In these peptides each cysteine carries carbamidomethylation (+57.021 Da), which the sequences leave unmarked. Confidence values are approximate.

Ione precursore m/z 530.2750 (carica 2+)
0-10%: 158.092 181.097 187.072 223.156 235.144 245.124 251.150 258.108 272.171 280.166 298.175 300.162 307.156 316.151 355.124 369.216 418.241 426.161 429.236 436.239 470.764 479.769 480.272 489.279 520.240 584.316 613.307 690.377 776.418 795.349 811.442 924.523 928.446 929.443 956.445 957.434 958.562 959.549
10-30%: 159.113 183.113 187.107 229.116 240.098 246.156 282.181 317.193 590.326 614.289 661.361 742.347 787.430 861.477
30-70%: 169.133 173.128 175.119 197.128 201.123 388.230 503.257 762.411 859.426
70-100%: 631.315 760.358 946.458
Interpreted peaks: [(760.358, "y7"), (946.458, "y9"), (631.315, "y6"), (859.426, "y8"), (388.230, "y4"), (201.123, "b2"), (503.257, "y5"), (173.128, "a2"), (175.119, "y1"), (159.113, "SV-CO internal"), (282.181, "b3-H2O"), (742.347, "y7-H2O"), (317.193, "y3"), (183.113, "b2-H2O"), (614.289, "y6-NH3"), (187.107, "SV internal"), (229.116, "VE internal"), (246.156, "y2"), (240.098, "EQ-H2O internal"), (929.443, "y9-H2O iso1"), (928.446, "y9-H2O"), (158.092, "y1-NH3"), (258.108, "EQ internal"), (316.151, "SVE internal"), (613.307, "y6-H2O"), (307.156, "y6-H2O 2+"), (187.072, "DA internal"), (429.236, "b4")]
What it could be:
* ISVEQDAAAR: 0.99
Modified residues: none | Calculated monoisotopic mass: 1058.5356 Da | Source protein: Uncharacterized protein (SPO3325, Q5LN87) | Taxon: Ruegeria pomeroyi | Observed mass: 1058.535 Da
Likely interfering peptide: VPVTATAGVSR [z=2] - b2 197.128, y4 418.241, y5 489.279, y6 590.326, y7 661.361, y8 762.411, y9 861.477

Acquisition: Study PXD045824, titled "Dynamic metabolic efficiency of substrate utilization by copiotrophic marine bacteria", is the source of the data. The study's record names Alteromonas macleodii and Ruegeria pomeroyi DSS-3. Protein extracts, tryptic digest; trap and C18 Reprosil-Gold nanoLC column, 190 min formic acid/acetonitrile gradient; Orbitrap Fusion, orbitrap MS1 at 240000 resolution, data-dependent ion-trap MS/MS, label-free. Sample details: strain: DSS-3; material: cells; medium: glucose + acetate. Proteolysis: trypsin. Mass spectrometer: Orbitrap Fusion.